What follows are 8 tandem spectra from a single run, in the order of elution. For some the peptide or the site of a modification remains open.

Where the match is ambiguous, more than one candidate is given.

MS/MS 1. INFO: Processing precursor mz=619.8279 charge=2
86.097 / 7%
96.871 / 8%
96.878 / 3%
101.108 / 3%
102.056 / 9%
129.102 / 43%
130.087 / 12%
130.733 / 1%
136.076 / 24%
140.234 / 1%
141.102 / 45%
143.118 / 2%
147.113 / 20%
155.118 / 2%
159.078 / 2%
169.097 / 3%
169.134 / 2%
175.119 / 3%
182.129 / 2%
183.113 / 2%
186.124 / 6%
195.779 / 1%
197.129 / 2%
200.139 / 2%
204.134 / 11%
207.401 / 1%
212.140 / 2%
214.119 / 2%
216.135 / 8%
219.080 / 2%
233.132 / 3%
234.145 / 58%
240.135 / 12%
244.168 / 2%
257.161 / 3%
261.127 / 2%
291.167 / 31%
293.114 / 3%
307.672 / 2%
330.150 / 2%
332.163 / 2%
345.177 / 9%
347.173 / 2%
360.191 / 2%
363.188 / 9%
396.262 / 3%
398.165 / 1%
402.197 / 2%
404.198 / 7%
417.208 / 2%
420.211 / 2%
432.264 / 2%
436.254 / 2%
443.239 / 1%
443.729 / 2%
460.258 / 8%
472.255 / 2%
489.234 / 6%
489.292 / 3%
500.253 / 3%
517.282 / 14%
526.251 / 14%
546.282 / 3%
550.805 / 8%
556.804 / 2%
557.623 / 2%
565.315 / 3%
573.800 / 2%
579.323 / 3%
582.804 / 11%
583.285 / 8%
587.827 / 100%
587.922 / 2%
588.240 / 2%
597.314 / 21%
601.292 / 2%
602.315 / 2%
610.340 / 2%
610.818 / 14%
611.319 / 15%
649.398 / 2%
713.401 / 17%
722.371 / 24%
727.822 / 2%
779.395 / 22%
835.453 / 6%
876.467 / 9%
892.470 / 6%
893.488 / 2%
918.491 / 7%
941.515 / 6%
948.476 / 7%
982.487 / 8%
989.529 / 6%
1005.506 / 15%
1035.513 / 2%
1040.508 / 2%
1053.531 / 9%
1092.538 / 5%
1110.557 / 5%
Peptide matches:
  K[+57.0215]AM[+15.9949]LPVYESK 60%
  [+57.0215]-KAM[+15.9949]LPVYESK 30%
Localization is not certain.
Matched peaks (top candidate): 86.097 = immonium L/I | 101.108 = immonium K | 102.056 = immonium E | 129.102 = y1-18 | 130.087 = y1-17 | 136.076 = immonium Y | 147.113 = y1 | 169.134 = int(PV-28) | 197.129 = int(PV) | 216.135 = y2-18 | 219.080 = int(AM[+15.9949]) | 233.132 = int(M[+15.9949]L-28) | 234.145 = y2 | 240.135 = b2-17 | 257.161 = b2 | 261.127 = int(M[+15.9949]L) | 293.114 = int(YE) | 307.672 = b5(2+) | 332.163 = int(AM[+15.9949]L) | 345.177 = y3-18 | 360.191 = int(PVY) | 363.188 = y3 | 404.198 = b3 | 489.234 = int(PVYE) | 500.253 = b4-17 | 517.282 = b4 | 526.251 = y4 | 587.827 = parent-64(2+) | 610.818 = parent-18(2+) | 611.319 = parent-17(2+) | 649.398 = b6-64 | 713.401 = b6 | 722.371 = y6 | 835.453 = y7 | 876.467 = b7 | 918.491 = y8-64 | 941.515 = b8-64 | 982.487 = y8 | 989.529 = y9-64 | 1005.506 = b8 | 1035.513 = y9-18 | 1053.531 = y9 | 1092.538 = b9

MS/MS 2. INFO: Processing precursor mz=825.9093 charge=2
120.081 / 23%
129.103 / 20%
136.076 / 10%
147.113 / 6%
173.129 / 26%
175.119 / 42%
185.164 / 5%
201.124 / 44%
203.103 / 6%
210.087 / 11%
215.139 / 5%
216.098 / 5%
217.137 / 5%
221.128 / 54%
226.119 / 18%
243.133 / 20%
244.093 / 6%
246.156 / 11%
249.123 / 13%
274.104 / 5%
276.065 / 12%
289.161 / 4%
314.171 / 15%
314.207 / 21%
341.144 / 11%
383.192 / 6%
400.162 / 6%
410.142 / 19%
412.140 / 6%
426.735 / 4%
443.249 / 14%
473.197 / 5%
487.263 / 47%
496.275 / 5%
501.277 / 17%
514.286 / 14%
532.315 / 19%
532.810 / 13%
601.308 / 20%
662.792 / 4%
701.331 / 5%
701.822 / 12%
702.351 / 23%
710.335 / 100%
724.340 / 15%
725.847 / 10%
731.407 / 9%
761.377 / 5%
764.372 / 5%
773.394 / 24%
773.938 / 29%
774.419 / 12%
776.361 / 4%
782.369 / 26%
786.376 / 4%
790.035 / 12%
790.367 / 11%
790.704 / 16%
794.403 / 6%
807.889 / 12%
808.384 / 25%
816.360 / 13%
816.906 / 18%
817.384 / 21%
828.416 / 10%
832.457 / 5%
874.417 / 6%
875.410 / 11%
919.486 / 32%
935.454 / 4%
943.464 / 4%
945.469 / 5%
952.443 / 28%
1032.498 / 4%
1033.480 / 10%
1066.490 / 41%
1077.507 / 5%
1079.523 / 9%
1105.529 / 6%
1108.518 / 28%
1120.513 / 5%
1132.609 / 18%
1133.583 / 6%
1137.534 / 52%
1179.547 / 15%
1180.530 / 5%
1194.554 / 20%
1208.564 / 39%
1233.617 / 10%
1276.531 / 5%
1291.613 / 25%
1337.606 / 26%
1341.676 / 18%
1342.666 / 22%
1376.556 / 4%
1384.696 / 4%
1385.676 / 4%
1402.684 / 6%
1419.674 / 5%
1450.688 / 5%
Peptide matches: no reliable match

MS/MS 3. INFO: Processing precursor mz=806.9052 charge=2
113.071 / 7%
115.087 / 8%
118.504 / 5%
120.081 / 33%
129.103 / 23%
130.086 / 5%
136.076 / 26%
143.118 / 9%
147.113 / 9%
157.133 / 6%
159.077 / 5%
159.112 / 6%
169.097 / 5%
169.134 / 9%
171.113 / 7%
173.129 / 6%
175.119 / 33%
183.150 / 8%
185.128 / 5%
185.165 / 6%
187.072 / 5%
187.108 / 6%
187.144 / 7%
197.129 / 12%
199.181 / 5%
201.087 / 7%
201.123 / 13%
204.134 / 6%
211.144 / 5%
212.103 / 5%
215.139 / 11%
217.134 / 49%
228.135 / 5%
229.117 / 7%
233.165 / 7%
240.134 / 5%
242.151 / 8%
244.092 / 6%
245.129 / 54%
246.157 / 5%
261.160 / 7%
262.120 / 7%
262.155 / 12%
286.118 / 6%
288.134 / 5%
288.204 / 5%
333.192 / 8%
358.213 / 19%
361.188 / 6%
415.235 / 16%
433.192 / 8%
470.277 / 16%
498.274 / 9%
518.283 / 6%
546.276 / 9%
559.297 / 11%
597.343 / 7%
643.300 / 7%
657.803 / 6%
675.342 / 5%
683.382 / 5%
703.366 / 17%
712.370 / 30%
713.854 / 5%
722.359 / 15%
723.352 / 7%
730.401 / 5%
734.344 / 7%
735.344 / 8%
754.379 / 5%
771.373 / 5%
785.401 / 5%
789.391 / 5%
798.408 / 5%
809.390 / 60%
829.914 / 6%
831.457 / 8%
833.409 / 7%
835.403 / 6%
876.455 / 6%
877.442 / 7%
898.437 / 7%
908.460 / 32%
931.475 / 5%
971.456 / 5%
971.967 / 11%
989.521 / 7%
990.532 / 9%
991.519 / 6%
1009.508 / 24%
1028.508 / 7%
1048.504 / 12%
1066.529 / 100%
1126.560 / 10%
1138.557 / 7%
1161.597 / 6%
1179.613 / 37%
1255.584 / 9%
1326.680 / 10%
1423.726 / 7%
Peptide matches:
  GMPFLGTVSYNAQAR isolated at M+1 99%
Modifications: none
Theoretical neutral mass: 1610.7875 Da
Backbone bonds with an ion: 11 of 14
Matched peaks: 120.081 = immonium F | 136.076 = immonium Y | 143.118 = int(LG-28) | 159.077 = int(GT) | 159.112 = int(VS-28) | 169.097 = int(VS-18) | 171.113 = int(LG) | 173.129 = int(TV-28) | 175.119 = y1 | 187.108 = int(VS) | 201.123 = int(TV) | 217.134 = int(PF-28) | 233.165 = int(FL-28) | 245.129 = int(PF) | 246.157 = y2 | 261.160 = int(FL) | 358.213 = int(PFL) | 415.235 = int(PFLG) | 433.192 = b4 | 518.283 = a5 | 546.276 = b5 | 559.297 = y5 | 703.366 = y13-18(2+) | 712.370 = y13(2+) | 722.359 = y6 | 785.401 = b8-18 | 809.390 = y7 | 908.460 = y8 | 1009.508 = y9 | 1066.529 = y10 | 1161.597 = y11-18 | 1179.613 = y11 | 1326.680 = y12 | 1423.726 = y13

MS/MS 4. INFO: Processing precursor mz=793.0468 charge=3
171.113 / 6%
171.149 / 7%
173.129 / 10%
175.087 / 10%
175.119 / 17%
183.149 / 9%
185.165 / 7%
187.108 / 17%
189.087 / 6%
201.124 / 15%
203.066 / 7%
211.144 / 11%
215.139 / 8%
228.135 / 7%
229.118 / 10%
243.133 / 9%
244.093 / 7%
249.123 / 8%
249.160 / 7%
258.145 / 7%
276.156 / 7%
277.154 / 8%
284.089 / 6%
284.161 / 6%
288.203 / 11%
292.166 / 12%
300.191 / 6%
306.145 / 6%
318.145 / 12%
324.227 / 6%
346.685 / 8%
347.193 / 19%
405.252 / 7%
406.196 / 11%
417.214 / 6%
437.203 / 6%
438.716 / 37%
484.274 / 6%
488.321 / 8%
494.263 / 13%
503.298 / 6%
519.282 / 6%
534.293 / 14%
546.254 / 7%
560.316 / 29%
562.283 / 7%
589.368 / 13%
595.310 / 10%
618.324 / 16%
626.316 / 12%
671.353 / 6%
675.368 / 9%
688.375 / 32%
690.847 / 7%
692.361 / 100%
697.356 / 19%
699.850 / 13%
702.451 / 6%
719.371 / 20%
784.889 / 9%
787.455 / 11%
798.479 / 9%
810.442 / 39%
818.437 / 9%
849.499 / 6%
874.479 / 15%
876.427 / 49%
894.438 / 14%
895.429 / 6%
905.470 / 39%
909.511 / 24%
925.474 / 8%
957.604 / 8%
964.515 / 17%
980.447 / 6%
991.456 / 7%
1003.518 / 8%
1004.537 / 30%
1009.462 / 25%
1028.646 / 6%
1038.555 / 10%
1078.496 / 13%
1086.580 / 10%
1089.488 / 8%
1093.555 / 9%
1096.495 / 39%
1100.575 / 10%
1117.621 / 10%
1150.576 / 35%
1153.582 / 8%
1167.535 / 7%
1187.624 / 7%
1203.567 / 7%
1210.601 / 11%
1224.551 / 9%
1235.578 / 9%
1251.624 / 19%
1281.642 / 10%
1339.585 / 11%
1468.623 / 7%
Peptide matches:
  YKIEYIVEDGASDW[+15.9949]PTFAEK 90%
Modifications: oxidation on W14
Theoretical neutral mass: 2376.1162 Da
Backbone bonds with an ion: 17 of 19
Matched peaks: 201.124 = int(VE-28) | 203.066 = int(SD) | 215.139 = int(IE-28) | 229.118 = int(VE) | 243.133 = int(IE) | 244.093 = int(DGA) | 249.123 = int(TF) | 249.160 = int(YI-28) | 258.145 = y2-18 | 276.156 = y2 | 277.154 = int(YI) | 292.166 = b2 | 346.685 = y6(2+) | 347.193 = y3 | 405.252 = b3 | 406.196 = int(IEY) | 417.214 = int(PTFA) | 438.716 = y7-18(2+) | 494.263 = y4 | 519.282 = int(IEYI) | 534.293 = b4 | 546.254 = int(PTFAE) | 595.310 = y5 | 692.361 = y6 | 697.356 = b5 | 810.442 = b6 | 876.427 = y7-18 | 894.438 = y7 | 909.511 = b7 | 991.456 = y8-18 | 1009.462 = y8 | 1038.555 = b8 | 1078.496 = y9-18 | 1096.495 = y9 | 1153.582 = b9 | 1167.535 = y10 | 1210.601 = b10 | 1224.551 = y11 | 1281.642 = b11 | 1339.585 = y12 | 1468.623 = y13

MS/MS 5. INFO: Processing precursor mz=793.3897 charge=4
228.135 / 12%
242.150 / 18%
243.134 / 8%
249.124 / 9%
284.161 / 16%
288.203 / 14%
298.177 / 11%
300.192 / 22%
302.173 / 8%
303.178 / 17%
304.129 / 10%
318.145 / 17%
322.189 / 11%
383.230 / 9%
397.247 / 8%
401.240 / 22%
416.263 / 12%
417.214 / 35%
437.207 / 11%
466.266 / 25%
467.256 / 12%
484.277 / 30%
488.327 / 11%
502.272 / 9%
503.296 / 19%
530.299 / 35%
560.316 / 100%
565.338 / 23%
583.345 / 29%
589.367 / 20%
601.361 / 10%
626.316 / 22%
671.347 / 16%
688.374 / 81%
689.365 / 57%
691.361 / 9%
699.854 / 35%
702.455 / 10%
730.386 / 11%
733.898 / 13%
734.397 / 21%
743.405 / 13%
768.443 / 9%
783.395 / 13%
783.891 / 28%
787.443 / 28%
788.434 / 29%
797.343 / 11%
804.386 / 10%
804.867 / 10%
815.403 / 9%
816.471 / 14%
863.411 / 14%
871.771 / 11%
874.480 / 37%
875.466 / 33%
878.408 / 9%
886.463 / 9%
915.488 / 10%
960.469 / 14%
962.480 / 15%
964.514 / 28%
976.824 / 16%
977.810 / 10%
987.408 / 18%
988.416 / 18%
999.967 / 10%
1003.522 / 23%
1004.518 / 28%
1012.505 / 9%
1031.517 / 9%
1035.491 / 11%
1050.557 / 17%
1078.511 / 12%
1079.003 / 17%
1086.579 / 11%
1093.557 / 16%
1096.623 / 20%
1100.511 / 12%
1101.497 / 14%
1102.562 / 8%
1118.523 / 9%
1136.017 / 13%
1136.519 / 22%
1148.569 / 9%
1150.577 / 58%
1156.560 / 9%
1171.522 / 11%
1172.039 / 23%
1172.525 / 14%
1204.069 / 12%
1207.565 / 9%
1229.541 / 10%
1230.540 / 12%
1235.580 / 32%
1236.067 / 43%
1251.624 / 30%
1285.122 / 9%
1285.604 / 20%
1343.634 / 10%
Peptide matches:
  SVITTVVGAADSASRFPSASDM[+15.9949]ESVQ[+0.9840]GSIQR 75%
Matched peaks: 228.135 = int(VGA) | 284.161 = int(TTV-18) | 300.192 = b3 | 302.173 = int(TTV) | 303.178 = y2 | 383.230 = b4-18 | 401.240 = b4 | 416.263 = y3 | 484.277 = b5-18 | 503.296 = y4 | 560.316 = y5 | 583.345 = b6-18 | 601.361 = b6 | 671.347 = y6-18 | 689.365 = y6 | 788.434 = y7 | 804.867 = y15(2+) | 875.466 = y8 | 878.408 = y16(2+) | 999.967 = y18(2+) | 1004.518 = y9 | 1035.491 = y19(2+) | 1079.003 = y20(2+) | 1136.519 = y21(2+) | 1148.569 = b23(2+) | 1172.039 = y22(2+) | 1204.069 = y24-64(2+) | 1207.565 = y23(2+) | 1236.067 = y24(2+) | 1285.604 = y25(2+)

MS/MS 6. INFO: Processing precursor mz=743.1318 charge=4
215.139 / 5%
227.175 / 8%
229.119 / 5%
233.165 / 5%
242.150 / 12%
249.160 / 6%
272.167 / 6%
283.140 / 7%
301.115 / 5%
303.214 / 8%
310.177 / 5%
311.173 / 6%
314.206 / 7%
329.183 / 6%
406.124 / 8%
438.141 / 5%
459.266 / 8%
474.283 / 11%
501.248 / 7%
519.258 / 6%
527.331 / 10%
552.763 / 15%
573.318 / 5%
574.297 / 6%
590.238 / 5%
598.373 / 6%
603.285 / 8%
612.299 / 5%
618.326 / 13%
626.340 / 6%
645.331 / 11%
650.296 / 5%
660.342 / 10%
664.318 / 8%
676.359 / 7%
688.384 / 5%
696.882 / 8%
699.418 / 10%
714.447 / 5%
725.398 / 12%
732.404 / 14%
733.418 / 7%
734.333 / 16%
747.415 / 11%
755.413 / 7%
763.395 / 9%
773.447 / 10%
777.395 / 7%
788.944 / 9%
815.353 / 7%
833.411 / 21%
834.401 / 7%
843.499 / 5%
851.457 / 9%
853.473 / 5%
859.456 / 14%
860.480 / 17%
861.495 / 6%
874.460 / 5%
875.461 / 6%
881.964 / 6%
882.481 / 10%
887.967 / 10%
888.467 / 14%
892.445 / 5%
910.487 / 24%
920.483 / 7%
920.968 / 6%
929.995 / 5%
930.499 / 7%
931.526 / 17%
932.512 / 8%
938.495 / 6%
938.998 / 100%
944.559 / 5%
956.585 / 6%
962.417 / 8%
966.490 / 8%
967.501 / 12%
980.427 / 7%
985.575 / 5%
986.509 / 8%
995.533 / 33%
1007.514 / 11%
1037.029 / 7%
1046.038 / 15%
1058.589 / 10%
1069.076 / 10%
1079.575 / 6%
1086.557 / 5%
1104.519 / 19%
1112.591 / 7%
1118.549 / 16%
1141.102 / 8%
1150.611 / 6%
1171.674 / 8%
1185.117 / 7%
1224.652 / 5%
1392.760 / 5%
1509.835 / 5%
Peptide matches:
  AAVSADSSGSFIGGGELASLK[+57.0215]SFIADGNKR 70%
Matched peaks: 242.150 = b3 | 301.115 = int(GGGE) | 303.214 = y2 | 311.173 = b4-18 | 329.183 = b4 | 474.283 = y4 | 626.340 = y18(3+) | 660.342 = y6 | 696.882 = y12(2+) | 732.404 = y13(2+) | 755.413 = y7-18 | 788.944 = y14(2+) | 815.353 = b10-18 | 853.473 = y15(2+) | 910.487 = y17(2+) | 929.995 = y18-18(2+) | 930.499 = y18-18(2+) isotope | 938.998 = y18(2+) | 962.417 = b11-18 | 980.427 = b11 | 995.533 = y19(2+) | 1069.076 = y20(2+) | 1112.591 = y21(2+) | 1141.102 = y22(2+) | 1392.760 = y12

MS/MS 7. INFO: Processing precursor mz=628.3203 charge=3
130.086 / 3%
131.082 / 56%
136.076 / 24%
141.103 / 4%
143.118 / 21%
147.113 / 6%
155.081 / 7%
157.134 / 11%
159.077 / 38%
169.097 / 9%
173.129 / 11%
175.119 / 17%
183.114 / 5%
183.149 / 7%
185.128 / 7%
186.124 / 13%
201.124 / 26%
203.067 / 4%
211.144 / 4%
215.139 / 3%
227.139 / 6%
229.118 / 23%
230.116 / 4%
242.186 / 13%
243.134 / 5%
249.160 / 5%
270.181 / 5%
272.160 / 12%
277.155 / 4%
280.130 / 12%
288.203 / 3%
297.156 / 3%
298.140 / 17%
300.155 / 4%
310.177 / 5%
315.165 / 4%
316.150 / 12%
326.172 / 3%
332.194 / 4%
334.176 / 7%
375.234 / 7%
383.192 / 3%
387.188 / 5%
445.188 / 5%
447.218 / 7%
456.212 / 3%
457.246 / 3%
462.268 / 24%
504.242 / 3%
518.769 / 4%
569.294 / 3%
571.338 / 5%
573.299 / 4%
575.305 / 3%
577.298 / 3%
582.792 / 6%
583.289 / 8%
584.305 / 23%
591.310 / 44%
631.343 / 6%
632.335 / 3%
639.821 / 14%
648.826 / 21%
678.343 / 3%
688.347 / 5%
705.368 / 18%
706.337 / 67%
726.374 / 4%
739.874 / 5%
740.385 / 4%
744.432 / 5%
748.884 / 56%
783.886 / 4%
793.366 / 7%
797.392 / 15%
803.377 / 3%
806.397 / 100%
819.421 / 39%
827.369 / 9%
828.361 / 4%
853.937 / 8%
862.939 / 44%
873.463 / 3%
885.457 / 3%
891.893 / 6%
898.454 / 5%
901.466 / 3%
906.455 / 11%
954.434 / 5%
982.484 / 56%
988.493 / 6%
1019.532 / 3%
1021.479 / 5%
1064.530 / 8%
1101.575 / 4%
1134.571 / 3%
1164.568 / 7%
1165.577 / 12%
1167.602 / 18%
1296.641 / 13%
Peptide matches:
  SAIDSIEK[+57.0215]YLDESSLR 90%
Modifications: carbamidomethylation on K8
Theoretical neutral mass: 1881.9320 Da
Backbone bonds with an ion: 15 of 15
Matched peaks: 131.082 = a2 | 136.076 = immonium Y | 157.134 = int(AI-28) | 159.077 = b2 | 173.129 = int(SI-28) | 175.119 = y1 | 183.114 = int(SI-18) | 185.128 = int(AI) | 201.124 = int(SI) | 203.067 = int(DS) | 215.139 = int(IE-28) | 229.118 = int(ID) | 243.134 = int(IE) | 249.160 = int(YL-28) | 272.160 = b3 | 277.155 = int(YL) | 288.203 = y2 | 297.156 = int(EK[+57.0215]-18) | 298.140 = int(IDS-18) | 300.155 = int(AID) | 315.165 = int(EK[+57.0215]) | 316.150 = int(IDS) | 375.234 = y3 | 387.188 = b4 | 456.212 = b5-18 | 462.268 = y4 | 569.294 = b6-18 | 573.299 = y5-18 | 575.305 = y9-18(2+) | 577.298 = int(K[+57.0215]YLD) | 584.305 = y9(2+) | 591.310 = y5 | 639.821 = y10-18(2+) | 648.826 = y10(2+) | 705.368 = y11(2+) | 706.337 = y6 | 739.874 = y12-18(2+) | 748.884 = y12(2+) | 797.392 = y13-18(2+) | 806.397 = y13(2+) | 819.421 = y7 | 853.937 = y14-18(2+) | 862.939 = y14(2+) | 873.463 = a8 | 898.454 = y15(2+) | 901.466 = b8 | 982.484 = y8 | 1064.530 = b9 | 1167.602 = y9 | 1296.641 = y10

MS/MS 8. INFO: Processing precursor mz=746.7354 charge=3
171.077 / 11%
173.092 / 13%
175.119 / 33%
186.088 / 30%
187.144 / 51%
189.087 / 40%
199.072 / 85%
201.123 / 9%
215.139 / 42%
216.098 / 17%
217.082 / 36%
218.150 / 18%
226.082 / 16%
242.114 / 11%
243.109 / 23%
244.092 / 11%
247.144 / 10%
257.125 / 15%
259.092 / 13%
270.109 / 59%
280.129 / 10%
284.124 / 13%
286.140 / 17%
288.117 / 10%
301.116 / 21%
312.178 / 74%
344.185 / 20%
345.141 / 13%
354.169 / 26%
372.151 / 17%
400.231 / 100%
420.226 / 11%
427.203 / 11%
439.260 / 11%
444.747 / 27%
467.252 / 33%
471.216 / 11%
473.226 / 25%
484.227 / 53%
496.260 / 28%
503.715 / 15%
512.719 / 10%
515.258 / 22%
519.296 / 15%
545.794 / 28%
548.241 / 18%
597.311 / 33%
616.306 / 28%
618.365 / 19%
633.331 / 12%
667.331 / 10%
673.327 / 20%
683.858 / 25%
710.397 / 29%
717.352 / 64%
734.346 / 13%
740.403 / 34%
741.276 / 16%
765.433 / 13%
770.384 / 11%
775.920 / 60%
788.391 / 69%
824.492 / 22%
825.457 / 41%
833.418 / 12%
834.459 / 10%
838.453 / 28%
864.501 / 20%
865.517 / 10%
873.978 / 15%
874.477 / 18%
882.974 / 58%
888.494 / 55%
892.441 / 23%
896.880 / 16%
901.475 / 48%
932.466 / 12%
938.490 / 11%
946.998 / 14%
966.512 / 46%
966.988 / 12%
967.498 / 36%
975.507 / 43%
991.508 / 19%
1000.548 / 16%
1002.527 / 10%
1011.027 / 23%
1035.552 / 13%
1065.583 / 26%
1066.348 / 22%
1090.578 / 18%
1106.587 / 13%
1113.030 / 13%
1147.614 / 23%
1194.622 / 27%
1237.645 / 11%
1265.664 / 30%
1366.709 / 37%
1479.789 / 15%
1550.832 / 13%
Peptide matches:
  TLEEPPPQVVFVLATTDPQR isolated at M+1 99%
Modifications: none
Theoretical neutral mass: 2236.1739 Da
Backbone bonds with an ion: 16 of 19
Matched peaks: 175.119 = y1 | 187.144 = a2 | 215.139 = b2 | 344.185 = b3 | 400.231 = y3 | 420.226 = int(PPPQ) | 473.226 = b4 | 515.258 = y4 | 519.296 = int(PPPQV) | 616.306 = y5 | 618.365 = int(PPPQVV) | 667.331 = b6 | 717.352 = y6 | 740.403 = parent-18(3+) | 770.384 = y7-18 | 788.391 = y7 | 825.457 = y15-18(2+) | 834.459 = y15(2+) | 873.978 = y16-18(2+) | 874.477 = y16-17(2+) | 892.441 = b8 | 901.475 = y8 | 991.508 = b9 | 1000.548 = y9 | 1090.578 = b10 | 1147.614 = y10 | 1237.645 = b11

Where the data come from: Conditions of this sample: organism: Synechococcus; treatment: cyanophage infection. The proteins had been digested by trypsin. Which instrument and fragmentation? Q Exactive and HCD.